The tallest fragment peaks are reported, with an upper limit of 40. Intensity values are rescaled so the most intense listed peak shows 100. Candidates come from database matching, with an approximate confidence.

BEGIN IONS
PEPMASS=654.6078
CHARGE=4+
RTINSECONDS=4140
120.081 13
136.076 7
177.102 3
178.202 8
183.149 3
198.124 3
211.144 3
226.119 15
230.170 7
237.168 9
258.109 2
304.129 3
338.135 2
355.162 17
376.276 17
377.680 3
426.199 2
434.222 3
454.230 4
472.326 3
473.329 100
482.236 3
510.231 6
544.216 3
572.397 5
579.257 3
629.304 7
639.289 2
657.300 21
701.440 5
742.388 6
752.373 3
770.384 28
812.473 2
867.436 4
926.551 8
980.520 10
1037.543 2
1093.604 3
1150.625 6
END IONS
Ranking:
#1 LSDGHFIPILGFGTYAPQEVPK[TMT6plex] (prob. 99%)
Molecular formula: C121[13C]4H188N27[15N]O33
Calculated monoisotopic mass: 2614.3998 Da
Error: +0.9 ppm
Matched intensity: 92%
Cleavages seen: 12 of 21
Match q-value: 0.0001
Species: Mus musculus
Observed mass: 2614.402 Da
Assigned peaks:
- 120.08: immonium F
- 136.08: immonium Y
- 183.15: internal IP-CO
- 198.12: internal PQ-CO
- 211.14: internal IP
- 226.12: internal PQ
- 230.17: tag ion
- 237.17: y2++
- 258.11: internal QE
- 355.16: b4-H2O
- 376.28: y1
- 426.20: internal APQE
- 434.22: b8++
- 454.23: internal PQEV
- 473.33: y2
- 482.24: a5
- 510.23: b5
- 572.40: y3
- 629.30: a6
- 639.29: b6-H2O
- 657.30: b6
- 701.44: y4
- 742.39: a7
- 752.37: b7-H2O
- 770.38: b7
- 812.47: y5-NH3
- 867.44: b8
- 926.55: y6
- 980.52: b9
- 1093.60: b10
- 1150.63: b11

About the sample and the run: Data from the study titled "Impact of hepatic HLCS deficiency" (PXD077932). Sample origin: Mus musculus. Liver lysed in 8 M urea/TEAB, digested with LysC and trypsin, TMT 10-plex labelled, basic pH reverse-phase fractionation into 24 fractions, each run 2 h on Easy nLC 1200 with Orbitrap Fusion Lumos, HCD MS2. Recorded for this sample: run type: fraction series; material: liver; genotype: Hlcs floxed; time: 24 h fasted; tmt mix: eGFP-injected control and iCre-injected Hlcs liver knockout; fraction: 9. Proteolysis was carried out with trypsin. Precursors were fragmented using HCD; instrument: Orbitrap Fusion Lumos.